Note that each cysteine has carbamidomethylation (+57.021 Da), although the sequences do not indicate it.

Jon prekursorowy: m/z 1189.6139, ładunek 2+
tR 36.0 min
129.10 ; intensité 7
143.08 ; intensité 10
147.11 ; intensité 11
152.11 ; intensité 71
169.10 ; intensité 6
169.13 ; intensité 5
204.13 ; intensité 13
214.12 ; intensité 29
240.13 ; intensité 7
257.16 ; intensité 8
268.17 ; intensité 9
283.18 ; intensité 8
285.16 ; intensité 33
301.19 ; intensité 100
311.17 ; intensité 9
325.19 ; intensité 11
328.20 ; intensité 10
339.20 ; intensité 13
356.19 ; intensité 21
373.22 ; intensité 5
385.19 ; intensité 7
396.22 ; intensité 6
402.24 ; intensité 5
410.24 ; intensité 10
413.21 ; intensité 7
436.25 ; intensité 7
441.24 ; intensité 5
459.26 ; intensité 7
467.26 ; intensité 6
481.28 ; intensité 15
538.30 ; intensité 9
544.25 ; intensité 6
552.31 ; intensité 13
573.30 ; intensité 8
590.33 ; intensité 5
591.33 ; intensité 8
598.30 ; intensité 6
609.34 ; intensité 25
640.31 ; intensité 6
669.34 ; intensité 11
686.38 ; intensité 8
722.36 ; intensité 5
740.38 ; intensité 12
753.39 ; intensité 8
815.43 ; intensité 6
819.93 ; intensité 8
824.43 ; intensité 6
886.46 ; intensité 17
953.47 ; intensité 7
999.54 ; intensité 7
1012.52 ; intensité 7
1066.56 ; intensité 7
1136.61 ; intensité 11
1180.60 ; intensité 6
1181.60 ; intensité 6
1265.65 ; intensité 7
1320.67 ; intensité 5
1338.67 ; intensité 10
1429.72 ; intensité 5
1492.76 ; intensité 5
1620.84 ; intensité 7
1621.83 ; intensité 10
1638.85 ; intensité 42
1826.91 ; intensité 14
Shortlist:
1. AAAAAK[Crotonyl]GMPLYEHIAELNGTPGK - 0.99
Modified residues: crotonylation on K6
Formula: C106H168N28O32S
Theoretical neutral mass: 2377.2100 Da
Precursor error: +1.4 ppm
Share of listed intensity explained: 71%
Cleavages seen: 19 of 22
From protein: Enolase (eno, P0A6Q1)
Residues: 121-143
Taxon: Escherichia coli
Marked peaks: 129.10 y1-H2O, 143.08 b2, 147.11 y1, 204.13 y2, 214.12 b3, 257.16 a4, 268.17 AK[Crotonyl] internal, 283.18 y3-H2O, 285.16 b4, 301.19 y3, 325.19 AK[Crotonyl]G internal, 328.20 a5, 339.20 AAK[Crotonyl] internal, 356.19 b5, 385.19 K[Crotonyl]GM internal, 396.22 AAK[Crotonyl]G internal, 402.24 y4, 410.24 AAAK[Crotonyl] internal, 441.24 y5-H2O, 459.26 y5, 552.31 b6, 573.30 y6, 591.33 b7-H2O, 609.34 b7, 640.31 PLYEH internal, 686.38 y7, 722.36 b8-H2O, 740.38 b8, 753.39 PLYEHI internal, 815.43 y8, 819.93 y15²⁺, 886.46 y9, 999.54 y10, 1136.61 y11, 1180.60 parent-H2O²⁺, 1265.65 y12, 1492.76 b14, 1620.84 y15-H2O, 1621.83 y15-NH3, 1638.85 y15, 1826.91 y17

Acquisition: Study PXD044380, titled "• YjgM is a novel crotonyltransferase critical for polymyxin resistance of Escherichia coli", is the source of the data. Organism: Escherichia coli. Whole-cell protein digested with trypsin; crotonyl-lysine peptides enriched with anti-crotonyl resin; nanoLC on a 15 cm C18 column with a 40 min gradient; NSI Q Exactive Plus MS/MS. Recorded for this sample: material: whole-cell protein; genotype: wild type; extract: crotonyl-lysine peptide enrichment. Proteolysis was carried out with trypsin. Spectra were acquired by HCD fragmentation.